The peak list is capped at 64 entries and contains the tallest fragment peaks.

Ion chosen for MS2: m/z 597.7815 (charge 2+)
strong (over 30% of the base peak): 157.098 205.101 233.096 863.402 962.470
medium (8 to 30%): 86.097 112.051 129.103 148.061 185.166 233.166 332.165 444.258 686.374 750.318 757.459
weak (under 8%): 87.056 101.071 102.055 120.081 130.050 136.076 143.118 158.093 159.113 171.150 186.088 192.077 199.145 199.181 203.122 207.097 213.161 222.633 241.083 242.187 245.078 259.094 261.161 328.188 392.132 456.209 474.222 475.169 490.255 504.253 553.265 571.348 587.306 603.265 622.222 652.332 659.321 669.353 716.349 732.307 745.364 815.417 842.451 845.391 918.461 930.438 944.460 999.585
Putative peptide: TMVIKTEDEE [0.99]
Modifications: none; Formula: C49H83N11O21S; Calculated monoisotopic mass: 1193.5486 Da; Explained intensity: 57%; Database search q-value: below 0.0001; Neutral mass: 1193.548 Da
Fragment assignments: 148.061: y1, 392.132: y3, 622.222: y5, 750.318: y6, 863.402: y7, 962.470: y8, 233.096: b2, 332.165: b3, 918.461: b8, 130.050: y1-H2O, 259.094: y2-H2O, 732.307: y6-H2O, 845.391: y7-H2O, 944.460: y8-H2O, 205.101: a2, 185.166: internal VI-CO, 213.161: internal VI, 242.187: internal IK, 245.078: internal ED, 474.222: internal KTED, 475.169: internal TEDE, 86.097: immonium L/I, 102.055: immonium E

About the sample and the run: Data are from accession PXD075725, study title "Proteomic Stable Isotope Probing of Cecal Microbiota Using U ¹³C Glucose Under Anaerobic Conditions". The sample was digested using trypsin. Note that the data were acquired on Orbitrap Fusion Lumos with HCD fragmentation.